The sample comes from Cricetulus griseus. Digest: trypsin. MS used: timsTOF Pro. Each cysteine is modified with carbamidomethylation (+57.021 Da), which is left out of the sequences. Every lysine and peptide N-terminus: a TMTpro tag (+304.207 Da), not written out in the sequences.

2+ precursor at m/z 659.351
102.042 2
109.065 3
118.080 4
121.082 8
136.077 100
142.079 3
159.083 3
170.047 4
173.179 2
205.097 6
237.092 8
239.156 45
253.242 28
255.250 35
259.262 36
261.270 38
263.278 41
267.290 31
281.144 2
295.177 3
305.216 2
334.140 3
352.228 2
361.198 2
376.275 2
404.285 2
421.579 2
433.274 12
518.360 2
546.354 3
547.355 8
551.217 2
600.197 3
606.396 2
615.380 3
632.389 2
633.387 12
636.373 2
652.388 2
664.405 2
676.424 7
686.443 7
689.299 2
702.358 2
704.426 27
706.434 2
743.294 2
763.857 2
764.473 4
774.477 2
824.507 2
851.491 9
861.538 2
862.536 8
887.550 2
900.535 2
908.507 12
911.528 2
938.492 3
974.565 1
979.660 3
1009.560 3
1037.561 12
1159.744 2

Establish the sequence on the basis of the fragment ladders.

The neutral mass calculated from the precursor m/z 659.351 and charge 2+ is 1316.687 Da.

Stepping through the b ions from the N-terminus, beginning from a proton (1.007):
b1 433.274: +432.267 = Q with the terminal +304.21
b2 546.354: +113.080 = L/I
b3 633.387: +87.033 = S
b4 704.426: +71.039 = A
b5 851.491: +147.065 = F
b6 908.507: +57.016 = G
b7 1037.561: +129.054 = E
Delta (MH+ - H2O - last b): 262.12 = possibly V + Y (order not shown)

That gives QLSAFGE(262.12 Da); these steps do not settle the rest. Any L could be I.

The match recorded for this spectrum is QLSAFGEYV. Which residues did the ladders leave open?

YV accounts for the 262.12 gap (calc. 262.132).
The whole peptide comes to 1316.694 Da, against 1316.687 measured.

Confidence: very strong
Explained peaks: 136.077 = Imm-Y; 281.144 = y2; 305.216 = cleaved tag; 334.140 = int FGE; 433.274 = b1; 518.360 = a2; 546.354 = b2; 615.380 = b3-H2O; 633.387 = b3; 676.424 = a4; 704.426 = b4; 851.491 = b5; 908.507 = b6; 1009.560 = a7; 1037.561 = b7